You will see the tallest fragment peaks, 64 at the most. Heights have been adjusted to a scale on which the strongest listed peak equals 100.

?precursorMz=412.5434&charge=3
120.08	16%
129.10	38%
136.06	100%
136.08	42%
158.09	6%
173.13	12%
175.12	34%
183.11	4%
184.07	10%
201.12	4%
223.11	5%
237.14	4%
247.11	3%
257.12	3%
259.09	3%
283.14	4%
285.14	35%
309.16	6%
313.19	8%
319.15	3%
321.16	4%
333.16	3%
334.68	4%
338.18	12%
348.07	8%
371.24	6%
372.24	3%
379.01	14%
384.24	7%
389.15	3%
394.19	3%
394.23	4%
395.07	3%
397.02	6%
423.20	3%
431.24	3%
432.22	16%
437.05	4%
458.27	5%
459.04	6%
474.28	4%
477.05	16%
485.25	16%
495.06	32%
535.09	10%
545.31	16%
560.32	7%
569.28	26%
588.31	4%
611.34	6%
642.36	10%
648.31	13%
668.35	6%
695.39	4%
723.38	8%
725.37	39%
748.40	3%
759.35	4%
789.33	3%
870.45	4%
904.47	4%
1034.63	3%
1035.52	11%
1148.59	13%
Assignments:
y1 +R	175.12
y2 +Y	338.18
y3 +F	485.25
y4 +Y	648.31
y8	1148.59
b5	588.31
y1-NH3	158.09
y2-NH3	321.16
y5-H2O	759.35
a5	560.32
int(SRK)	372.24
imm(F)	120.08
imm(Y)	136.08
Assignment: SSRKEYFYR
Posterior probability: 99%
Modified residues: none
Chemical formula: C56H82N16O16
Calculated monoisotopic mass: 1234.6095 Da
Precursor mass error: -0.9 ppm
Intensity explained: 24%
Backbone bonds with an ion: 5 of 8
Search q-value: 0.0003
Protein: NACHT, LRR and PYD domains-containing protein 1 (NLRP1, Q9C000)
Location: 484-492
Protein's organism: Homo sapiens
Neutral mass: 1234.608 Da
Residues the ladder does not order: S2-E5

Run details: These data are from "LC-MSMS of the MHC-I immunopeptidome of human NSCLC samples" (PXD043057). Organism(s): Homo sapiens. Sample conditions: material: lung tumor tissue; clinical group: non-small cell lung carcinoma; extract: MHC class I immunoprecipitation (W6/32), eluted peptides. No protease digestion was performed before the peptides were measured. Acquired on orbitrap.